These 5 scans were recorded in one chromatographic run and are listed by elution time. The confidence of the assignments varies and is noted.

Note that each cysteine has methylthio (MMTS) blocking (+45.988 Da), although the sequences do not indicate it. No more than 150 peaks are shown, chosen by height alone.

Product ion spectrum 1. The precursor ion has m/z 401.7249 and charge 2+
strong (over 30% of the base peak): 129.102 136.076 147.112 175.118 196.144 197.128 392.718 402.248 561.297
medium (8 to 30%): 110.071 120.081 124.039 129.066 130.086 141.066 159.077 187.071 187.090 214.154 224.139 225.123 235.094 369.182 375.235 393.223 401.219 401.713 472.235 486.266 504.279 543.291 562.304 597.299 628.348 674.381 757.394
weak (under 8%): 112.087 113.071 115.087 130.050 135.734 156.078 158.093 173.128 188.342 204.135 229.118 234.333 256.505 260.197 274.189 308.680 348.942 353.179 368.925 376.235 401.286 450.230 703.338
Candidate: QLGETVR
Estimated confidence: 98%
Elemental formula: C33H59N11O12
Explained intensity: 37%
Bond coverage: 6 of 6
Fragment assignments: y1+ = 175.12; y2+ = 274.19; y3+ = 375.24; y4+ = 504.28; y5+ = 561.30; y6+ = 674.38; y1-NH3+ = 158.09; y4-H2O+ = 486.27; y5-H2O+ = 543.29; b2-H2O+ = 224.14; b2-NH3+ = 225.12; a2+ = 214.15; prec-H2O++ = 392.72; imm. R-NH3 = 112.09; y3+ iso1 = 376.24; prec-H2O++ iso1 = 393.22; y5+ iso1 = 562.30

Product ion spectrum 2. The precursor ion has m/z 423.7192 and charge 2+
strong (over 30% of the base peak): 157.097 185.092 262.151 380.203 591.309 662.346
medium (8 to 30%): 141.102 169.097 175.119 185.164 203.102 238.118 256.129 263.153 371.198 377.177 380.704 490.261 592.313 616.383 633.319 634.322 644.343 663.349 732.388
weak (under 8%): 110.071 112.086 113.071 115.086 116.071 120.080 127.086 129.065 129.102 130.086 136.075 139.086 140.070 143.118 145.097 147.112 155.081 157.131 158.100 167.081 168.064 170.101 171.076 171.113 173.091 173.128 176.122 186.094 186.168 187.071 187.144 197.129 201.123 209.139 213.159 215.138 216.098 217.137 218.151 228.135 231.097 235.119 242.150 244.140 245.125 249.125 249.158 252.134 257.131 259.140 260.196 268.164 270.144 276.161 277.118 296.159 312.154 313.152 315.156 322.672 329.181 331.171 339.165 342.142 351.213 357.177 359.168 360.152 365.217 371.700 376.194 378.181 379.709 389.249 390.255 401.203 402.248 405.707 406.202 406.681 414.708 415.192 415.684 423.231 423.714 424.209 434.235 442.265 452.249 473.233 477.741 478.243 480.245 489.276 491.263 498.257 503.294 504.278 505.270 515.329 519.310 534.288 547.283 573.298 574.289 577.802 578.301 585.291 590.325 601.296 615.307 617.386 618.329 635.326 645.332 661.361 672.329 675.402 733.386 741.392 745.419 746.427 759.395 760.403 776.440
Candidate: DIAGLDSR
Estimated confidence: 95%
Elemental formula: C34H59N11O14
Explained intensity: 23%
Bond coverage: 6 of 7
Fragment assignments: y1+ = 175.12; y2+ = 262.15; y3+ = 377.18; y4+ = 490.26; y5+ = 547.28; y6+ = 618.33; b4+ = 357.18; b6+ = 585.29; y2-H2O+ = 244.14; y2-NH3+ = 245.13; y3-H2O+ = 359.17; y3-NH3+ = 360.15; y4-NH3+ = 473.23; y6-NH3+ = 601.30; b4-H2O+ = 339.17; b5-H2O+ = 452.25; a2+ = 201.12; a4+ = 329.18; int(IAG) = 242.15; imm. R-NH3 = 112.09; y1+ iso1 = 176.12; y2+ iso1 = 263.15; y3+ iso1 = 378.18; y4+ iso1 = 491.26

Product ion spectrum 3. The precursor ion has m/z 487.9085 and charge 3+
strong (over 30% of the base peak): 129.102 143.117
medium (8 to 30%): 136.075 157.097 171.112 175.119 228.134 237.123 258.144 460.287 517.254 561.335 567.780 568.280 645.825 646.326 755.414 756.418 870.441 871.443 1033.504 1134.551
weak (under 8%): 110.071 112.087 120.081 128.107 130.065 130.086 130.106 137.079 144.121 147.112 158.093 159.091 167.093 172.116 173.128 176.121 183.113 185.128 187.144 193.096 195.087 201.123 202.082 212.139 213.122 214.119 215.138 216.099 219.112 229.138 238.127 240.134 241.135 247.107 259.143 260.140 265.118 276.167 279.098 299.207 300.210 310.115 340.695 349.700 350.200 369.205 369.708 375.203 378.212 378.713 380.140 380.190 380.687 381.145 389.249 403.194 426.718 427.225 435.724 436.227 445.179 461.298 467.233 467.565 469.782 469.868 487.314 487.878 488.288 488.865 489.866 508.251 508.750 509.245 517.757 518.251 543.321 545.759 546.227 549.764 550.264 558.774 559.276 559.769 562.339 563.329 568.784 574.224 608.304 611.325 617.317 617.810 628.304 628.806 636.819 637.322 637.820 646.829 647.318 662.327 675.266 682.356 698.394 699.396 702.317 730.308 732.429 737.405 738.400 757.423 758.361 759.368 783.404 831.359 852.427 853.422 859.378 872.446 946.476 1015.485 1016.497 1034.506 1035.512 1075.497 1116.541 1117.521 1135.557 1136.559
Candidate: unassigned

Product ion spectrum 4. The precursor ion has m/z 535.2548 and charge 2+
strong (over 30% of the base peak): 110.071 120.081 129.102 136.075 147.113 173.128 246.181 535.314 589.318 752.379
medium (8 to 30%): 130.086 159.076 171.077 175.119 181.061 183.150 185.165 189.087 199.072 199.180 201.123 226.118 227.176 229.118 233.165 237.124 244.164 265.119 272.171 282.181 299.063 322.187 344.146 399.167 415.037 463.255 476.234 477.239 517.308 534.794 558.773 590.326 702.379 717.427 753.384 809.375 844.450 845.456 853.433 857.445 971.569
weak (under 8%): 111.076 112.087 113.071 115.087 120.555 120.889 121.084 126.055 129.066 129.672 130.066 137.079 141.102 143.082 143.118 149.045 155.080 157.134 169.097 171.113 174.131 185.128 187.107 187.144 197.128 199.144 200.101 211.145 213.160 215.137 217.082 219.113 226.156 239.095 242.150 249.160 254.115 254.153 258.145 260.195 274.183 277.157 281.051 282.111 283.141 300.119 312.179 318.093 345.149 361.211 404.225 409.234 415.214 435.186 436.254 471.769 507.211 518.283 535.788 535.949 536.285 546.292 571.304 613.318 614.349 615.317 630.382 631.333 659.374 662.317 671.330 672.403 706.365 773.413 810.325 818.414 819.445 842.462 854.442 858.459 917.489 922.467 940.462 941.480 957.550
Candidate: DTTYLDDVK
Estimated confidence: 99%
Elemental formula: C46H72N10O19
Explained intensity: 32%
Bond coverage: 7 of 8
Fragment assignments: y1+ = 147.11; y2+ = 246.18; y3+ = 361.21; y4+ = 476.23; y5+ = 589.32; y6+ = 752.38; y7+ = 853.43; b2+ = 217.08; y1-H2O+ = 129.10; y1-NH3+ = 130.09; y5-H2O+ = 571.30; b2-H2O+ = 199.07; b3-H2O+ = 300.12; a2+ = 189.09; int(LDD) = 344.15; int(YLDD) = 507.21; imm. Y = 136.08; imm. Y iso1 = 137.08; int(LDD) iso1 = 345.15; y4+ iso1 = 477.24; y5+ iso1 = 590.33; y6+ iso1 = 753.38; y7+ iso1 = 854.44

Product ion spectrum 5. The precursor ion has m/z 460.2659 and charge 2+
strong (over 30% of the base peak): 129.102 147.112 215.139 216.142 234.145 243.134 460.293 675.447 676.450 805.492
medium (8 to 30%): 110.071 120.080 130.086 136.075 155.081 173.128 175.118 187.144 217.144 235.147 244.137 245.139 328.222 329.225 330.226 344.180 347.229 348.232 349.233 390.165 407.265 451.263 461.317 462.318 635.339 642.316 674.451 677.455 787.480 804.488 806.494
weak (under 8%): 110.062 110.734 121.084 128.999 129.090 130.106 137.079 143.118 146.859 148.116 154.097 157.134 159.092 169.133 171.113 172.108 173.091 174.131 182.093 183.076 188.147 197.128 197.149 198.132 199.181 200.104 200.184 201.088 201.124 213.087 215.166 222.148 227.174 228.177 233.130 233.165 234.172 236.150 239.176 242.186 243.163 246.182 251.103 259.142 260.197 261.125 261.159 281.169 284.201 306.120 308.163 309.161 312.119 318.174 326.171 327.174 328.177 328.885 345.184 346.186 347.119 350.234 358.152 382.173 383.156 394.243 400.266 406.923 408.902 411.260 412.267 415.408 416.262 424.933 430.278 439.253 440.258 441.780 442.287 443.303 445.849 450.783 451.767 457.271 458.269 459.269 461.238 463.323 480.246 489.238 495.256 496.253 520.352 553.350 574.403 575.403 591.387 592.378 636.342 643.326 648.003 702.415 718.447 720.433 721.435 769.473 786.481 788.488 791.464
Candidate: QAEALFLK
Estimated confidence: 99%
Elemental formula: C43H70N10O12
Explained intensity: 19%
Bond coverage: 7 of 7
Fragment assignments: y1+ = 147.11; y2+ = 260.20; y3+ = 407.27; y4+ = 520.35; y5+ = 591.39; y6+ = 720.43; y7+ = 791.46; b2+ = 200.10; y1-H2O+ = 129.10; y1-NH3+ = 130.09; y2-H2O+ = 242.19; y6-H2O+ = 702.42; b2-H2O+ = 182.09; b2-NH3+ = 183.08; b3-NH3+ = 312.12; b4-H2O+ = 382.17; b4-NH3+ = 383.16; b5-H2O+ = 495.26; b6-H2O+ = 642.32; a2+ = 172.11; prec-H2O++ = 451.26; int(EALF) = 461.24; imm. F = 120.08; imm. F iso1 = 121.08; y1-H2O+ iso1 = 130.11; y1+ iso1 = 148.12; prec-H2O++ iso1 = 451.77; y6+ iso1 = 721.44

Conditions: Protease used: trypsin. Note that the data were acquired on Orbitrap Exploris 480 with HCD fragmentation.